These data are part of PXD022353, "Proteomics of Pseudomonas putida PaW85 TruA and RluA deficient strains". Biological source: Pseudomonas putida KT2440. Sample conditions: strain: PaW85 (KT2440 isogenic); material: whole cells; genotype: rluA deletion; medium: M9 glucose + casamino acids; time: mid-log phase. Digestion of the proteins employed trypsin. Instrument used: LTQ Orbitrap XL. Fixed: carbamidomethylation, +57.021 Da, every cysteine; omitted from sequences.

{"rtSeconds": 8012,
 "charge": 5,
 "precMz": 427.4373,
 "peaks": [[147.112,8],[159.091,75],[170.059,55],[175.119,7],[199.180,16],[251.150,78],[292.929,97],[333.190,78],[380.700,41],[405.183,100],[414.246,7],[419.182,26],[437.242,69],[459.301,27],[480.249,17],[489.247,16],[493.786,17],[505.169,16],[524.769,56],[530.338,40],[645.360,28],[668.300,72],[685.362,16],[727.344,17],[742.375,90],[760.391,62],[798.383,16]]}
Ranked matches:
* LHTWARPDAVLLDDAGKVR (confidence 0.99)
Modifications: none
Molecular formula: C95H153N29O27
Calculated monoisotopic mass: 2132.1491 Da
Precursor mass error: +0.5 ppm
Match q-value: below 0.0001
From protein: dihydrouracil dehydrogenase (NAD(+)) (pydX, Q88FQ1)
Residues: 329-347
Observed mass: 2132.150 Da
Order taken from the database: L1-H2, T3-D8, G16-V18
Fragment ions: 159.091 immonium W, 175.119 y1, 251.150 b2, 380.700 y7++, 437.242 y8++, 459.301 y4, 480.249 b8-H2O++, 489.247 b8++, 493.786 y9++, 524.769 b9++, 530.338 y5, 645.360 y6, 742.375 y7-H2O, 760.391 y7